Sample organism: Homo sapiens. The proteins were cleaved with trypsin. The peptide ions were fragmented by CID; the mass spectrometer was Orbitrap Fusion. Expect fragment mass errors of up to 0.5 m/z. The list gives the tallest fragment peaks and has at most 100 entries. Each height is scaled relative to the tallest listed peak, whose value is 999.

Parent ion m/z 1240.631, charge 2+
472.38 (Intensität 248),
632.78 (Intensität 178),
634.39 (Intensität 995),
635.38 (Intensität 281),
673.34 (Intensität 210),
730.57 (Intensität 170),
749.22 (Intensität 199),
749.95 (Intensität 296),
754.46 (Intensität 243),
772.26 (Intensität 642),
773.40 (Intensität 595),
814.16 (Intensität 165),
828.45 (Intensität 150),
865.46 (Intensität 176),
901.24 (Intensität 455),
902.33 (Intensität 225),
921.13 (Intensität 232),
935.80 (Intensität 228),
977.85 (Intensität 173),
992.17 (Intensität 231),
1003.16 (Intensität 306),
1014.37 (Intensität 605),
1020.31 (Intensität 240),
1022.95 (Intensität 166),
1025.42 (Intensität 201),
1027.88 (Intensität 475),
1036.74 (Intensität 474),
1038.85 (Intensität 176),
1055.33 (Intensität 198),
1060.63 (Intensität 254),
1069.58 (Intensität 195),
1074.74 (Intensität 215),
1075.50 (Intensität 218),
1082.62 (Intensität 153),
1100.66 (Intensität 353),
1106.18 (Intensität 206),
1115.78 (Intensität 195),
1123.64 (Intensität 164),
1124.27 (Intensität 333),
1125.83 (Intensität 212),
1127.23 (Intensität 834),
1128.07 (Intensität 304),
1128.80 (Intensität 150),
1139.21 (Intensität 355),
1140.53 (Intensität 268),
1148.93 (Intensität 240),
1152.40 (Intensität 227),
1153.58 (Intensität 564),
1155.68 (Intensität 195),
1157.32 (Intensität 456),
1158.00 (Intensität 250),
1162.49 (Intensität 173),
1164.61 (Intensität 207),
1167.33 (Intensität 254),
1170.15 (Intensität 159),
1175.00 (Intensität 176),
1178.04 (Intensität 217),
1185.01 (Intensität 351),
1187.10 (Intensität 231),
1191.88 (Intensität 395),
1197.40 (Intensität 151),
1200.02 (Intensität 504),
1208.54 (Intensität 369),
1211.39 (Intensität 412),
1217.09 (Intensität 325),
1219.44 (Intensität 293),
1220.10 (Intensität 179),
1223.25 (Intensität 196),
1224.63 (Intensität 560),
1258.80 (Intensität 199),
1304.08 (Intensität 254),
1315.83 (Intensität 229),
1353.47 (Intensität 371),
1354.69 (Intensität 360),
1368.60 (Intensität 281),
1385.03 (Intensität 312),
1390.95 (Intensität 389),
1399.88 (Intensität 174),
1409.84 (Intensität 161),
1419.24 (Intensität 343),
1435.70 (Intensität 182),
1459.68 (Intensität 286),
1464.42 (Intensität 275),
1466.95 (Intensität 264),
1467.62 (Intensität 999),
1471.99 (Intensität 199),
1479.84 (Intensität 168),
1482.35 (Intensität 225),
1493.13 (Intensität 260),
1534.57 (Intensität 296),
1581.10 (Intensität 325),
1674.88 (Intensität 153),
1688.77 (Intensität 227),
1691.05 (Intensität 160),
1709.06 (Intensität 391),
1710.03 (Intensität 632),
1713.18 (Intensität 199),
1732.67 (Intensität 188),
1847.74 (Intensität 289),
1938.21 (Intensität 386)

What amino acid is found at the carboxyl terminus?
The residue is arginine (R).

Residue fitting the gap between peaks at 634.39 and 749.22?
The distance between the peaks is 114.83, which fits the residue mass of aspartate (D), 115.03.

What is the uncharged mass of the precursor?
2479.247 Da, from (m/z − 1.00728) × 2.

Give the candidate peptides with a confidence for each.
(+229.16)-ELANDELILTFGADDVVC(+57.02)TR
Estimated confidence: firm, 99%

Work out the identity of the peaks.
* 472.38 = b2
* 634.39 = y5
* 635.38 = y5 13C
* 749.22 = y6
* 772.26 = b5
* 901.24 = b6
* 902.33 = b6 13C
* 992.17 = y9
* 1014.37 = b7
* 1127.23 = b8
* 1128.07 = b8 13C
* 1139.21 = y10
* 1353.47 = y12

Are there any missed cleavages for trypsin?
Zero missed sites.